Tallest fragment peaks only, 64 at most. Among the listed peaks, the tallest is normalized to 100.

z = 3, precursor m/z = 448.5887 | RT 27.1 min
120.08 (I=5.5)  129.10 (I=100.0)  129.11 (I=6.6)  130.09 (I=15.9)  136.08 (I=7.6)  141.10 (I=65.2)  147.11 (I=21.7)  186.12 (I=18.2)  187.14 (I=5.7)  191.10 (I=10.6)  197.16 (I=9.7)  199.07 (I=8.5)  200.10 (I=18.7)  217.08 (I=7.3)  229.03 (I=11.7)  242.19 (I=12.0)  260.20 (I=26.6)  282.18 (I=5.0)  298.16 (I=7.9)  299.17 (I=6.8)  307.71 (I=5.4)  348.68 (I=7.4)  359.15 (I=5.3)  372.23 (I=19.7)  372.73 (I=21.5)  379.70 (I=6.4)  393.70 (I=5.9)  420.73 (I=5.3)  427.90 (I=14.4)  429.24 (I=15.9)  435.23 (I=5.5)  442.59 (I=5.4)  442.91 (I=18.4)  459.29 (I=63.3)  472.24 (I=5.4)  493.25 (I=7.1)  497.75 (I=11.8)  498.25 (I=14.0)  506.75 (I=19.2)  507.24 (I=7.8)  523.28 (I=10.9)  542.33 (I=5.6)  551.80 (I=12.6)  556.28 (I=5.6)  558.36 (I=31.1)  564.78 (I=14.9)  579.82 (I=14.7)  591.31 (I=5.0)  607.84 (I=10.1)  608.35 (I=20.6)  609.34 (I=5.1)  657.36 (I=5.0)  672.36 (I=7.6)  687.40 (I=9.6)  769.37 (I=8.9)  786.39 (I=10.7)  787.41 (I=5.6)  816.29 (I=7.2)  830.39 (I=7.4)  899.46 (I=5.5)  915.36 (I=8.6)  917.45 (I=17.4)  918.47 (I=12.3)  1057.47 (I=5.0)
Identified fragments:
| m/z | ion |
|---|---|
| 147.11 | y1 +K |
| 260.20 | y2 +L |
| 459.29 | y4 +AQ |
| 558.36 | y5 +V |
| 687.40 | y6 +E |
| 917.45 | y8 +DD |
| 523.28 | y9++ +K |
| 579.82 | y10++ +L |
| 186.12 | b1 +[Carbamidomethyl]-K |
| 542.33 | b4 +LKD |
| 657.36 | b5 +D |
| 786.39 | b6 +E |
| 393.70 | b6++ |
| 129.10 | y1-H2O |
| 130.09 | y1-NH3 |
| 242.19 | y2-H2O |
| 282.18 | b2-NH3 |
| 141.10 | b2-H2O++ |
| 769.37 | b6-NH3 |
| 442.59 | p-H2O+++ |
| 442.91 | p-NH3+++ |
| 200.10 | int(AQ) |
| 299.17 | int(VAQ) |
| 359.15 | int(KDD) |
| 472.24 | int(LKDD) |
Sequences that fit:
- [Carbamidomethyl]-KLKDDEVAQLK (80%)
- K[Carbamidomethyl]LKDDEVAQLK (10%)
Protein: L-lactate dehydrogenase B chain (LDHB, P07195) | Species: Homo sapiens

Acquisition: Origin (species): Homo sapiens. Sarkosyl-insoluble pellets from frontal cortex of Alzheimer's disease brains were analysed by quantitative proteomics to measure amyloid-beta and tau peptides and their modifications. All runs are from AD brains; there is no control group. Sample details: material: frontal cortex; clinical group: Alzheimer's disease. Protein digestion was performed with Lys-N. MS2 spectra: HCD, acquired on Orbitrap Eclipse.